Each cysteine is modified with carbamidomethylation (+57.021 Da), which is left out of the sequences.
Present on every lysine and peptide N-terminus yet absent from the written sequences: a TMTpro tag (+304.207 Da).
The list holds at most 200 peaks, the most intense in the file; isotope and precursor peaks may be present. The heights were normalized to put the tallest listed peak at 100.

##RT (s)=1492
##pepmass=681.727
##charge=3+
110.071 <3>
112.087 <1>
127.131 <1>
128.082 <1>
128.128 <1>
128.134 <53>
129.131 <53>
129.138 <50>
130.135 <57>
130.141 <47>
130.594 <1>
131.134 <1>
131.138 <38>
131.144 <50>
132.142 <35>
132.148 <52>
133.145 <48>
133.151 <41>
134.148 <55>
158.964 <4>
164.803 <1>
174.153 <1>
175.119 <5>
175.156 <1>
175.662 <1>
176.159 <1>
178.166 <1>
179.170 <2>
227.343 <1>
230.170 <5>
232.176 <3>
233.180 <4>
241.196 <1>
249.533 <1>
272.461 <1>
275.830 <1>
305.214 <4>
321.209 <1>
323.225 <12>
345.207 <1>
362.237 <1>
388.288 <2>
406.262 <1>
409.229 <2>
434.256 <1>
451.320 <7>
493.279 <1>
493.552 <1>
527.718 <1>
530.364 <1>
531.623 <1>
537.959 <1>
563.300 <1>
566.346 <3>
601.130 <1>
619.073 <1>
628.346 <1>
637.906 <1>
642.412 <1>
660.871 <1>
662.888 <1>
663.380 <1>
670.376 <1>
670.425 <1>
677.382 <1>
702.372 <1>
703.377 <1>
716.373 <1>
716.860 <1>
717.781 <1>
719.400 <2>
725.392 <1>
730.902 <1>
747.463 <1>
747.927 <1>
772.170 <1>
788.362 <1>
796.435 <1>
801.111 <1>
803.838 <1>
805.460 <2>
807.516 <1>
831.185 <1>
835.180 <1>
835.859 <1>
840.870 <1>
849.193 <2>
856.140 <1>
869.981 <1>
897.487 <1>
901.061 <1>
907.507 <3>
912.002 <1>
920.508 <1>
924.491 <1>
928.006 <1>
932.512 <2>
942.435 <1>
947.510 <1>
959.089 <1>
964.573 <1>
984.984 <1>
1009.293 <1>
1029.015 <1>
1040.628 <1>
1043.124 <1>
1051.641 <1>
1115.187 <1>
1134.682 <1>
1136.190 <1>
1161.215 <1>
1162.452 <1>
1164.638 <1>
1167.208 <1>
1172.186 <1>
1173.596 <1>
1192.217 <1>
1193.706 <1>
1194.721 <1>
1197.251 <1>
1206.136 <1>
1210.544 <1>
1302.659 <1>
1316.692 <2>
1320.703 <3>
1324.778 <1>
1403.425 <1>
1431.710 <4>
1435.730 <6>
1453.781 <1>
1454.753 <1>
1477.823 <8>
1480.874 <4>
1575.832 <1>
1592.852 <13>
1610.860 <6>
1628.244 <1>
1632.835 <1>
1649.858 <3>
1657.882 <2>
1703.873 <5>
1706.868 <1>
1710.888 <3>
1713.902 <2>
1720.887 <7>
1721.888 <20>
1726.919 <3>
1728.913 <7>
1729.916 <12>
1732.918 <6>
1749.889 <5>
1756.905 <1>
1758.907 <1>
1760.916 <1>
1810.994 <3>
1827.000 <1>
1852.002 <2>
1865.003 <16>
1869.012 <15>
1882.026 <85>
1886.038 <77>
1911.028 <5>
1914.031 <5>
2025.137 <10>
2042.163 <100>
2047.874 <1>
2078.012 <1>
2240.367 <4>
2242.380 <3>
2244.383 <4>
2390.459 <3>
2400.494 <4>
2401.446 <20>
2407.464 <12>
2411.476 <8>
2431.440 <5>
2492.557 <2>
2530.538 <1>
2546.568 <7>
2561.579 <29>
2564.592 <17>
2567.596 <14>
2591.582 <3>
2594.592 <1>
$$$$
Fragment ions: 112.09: imm(R-NH3) | 127.13: tag reporter | 128.13: tag reporter | 128.13: tag reporter | 129.13: tag reporter | 129.14: tag reporter | 130.14: tag reporter | 130.14: tag reporter | 131.13: tag reporter | 131.14: tag reporter | 131.14: tag reporter | 132.14: tag reporter | 132.15: tag reporter | 133.15: tag reporter | 133.15: tag reporter | 134.15: tag reporter | 305.21: tag ion | 406.26: a1 | 434.26: b1 | 451.32: y1 | 563.30: b2 | 566.35: y2 | 662.89: y6++ | 702.37: b3-NH3 | 719.40: b3 | 730.90: b7-NH3++ | 805.46: y8++ | 1324.78: y6 | 1477.82: b7 | 1480.87: y7 | 1575.83: b8-NH3 | 1592.85: b8
Likeliest peptide: EERPNKDDK, very likely
PTMs: only the fixed ones; Chemical formula: C69[13C]21H150N18[15N]6O28; Intensity explained: 49%; Backbone bonds with an ion: 5 of 8; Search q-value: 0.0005; Taxon: Rattus norvegicus; Observed mass: 2042.159 Da; Order not fixed by the main ion series: P4-D7

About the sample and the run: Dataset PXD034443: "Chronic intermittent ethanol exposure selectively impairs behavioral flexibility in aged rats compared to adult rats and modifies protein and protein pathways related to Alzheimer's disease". Taxon: Rattus norvegicus. Experimental condition: material: hippocampus; time: aged (70 weeks old at start); tmt mix: ethanol gavage and water gavage rats; fraction: 21. The peptides come from proteins digested with trypsin. Measured on Q Exactive HF.